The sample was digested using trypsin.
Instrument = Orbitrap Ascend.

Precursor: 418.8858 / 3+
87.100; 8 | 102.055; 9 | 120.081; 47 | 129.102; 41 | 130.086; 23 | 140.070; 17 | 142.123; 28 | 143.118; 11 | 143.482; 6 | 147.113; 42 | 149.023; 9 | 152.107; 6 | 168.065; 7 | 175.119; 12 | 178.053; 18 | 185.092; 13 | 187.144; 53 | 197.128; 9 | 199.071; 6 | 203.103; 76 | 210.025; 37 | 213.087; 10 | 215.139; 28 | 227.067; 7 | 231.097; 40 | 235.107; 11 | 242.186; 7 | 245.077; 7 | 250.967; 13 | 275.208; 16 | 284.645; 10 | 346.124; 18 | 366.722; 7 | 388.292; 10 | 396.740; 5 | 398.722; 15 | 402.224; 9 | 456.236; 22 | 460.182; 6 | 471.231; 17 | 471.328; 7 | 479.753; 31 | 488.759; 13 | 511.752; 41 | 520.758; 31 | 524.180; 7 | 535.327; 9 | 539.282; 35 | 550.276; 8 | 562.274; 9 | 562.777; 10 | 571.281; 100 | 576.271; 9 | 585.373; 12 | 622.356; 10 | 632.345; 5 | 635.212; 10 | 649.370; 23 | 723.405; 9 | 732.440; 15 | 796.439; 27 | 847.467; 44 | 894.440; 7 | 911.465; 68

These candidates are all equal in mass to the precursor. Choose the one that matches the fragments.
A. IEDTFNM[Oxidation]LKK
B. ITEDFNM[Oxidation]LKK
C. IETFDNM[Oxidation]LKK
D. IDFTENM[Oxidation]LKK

B (ITEDFNM[Oxidation]LKK). Counting the matched b and y ions gives 8 for A, 12 for B, 8 for C and 6 for D.

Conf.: confident
Annotated peaks: 102.055 [imm(E)]; 120.081 [imm(F)]; 129.102 [y1-18]; 130.086 [y1-17]; 147.113 [y1]; 187.144 [a2]; 197.128 [b2-18]; 203.103 [internal-TE-28]; 213.087 [internal-TE-18]; 215.139 [b2]; 227.067 [internal-ED-18]; 231.097 [internal-TE]; 242.186 [internal-LK]; 245.077 [internal-ED]; 275.208 [y2]; 346.124 [internal-TED]; 366.722 [y6-64^2]; 388.292 [y3]; 398.722 [y6^2]; 456.236 [y7^2]; 471.328 [y4-64]; 488.759 [y8-64^2]; 511.752 [y8-18^2]; 520.758 [y8^2]; 524.180 [internal-DFNM[Oxidation]]; 535.327 [y4]; 539.282 [y9-64^2]; 562.274 [y9-18^2]; 562.777 [y9-18^2 isotope]; 571.281 [y9^2]; 585.373 [y5-64]; 632.345 [y5-17]; 649.370 [y5]; 732.440 [y6-64]; 796.439 [y6]; 847.467 [y7-64]; 894.440 [y7-17]; 911.465 [y7]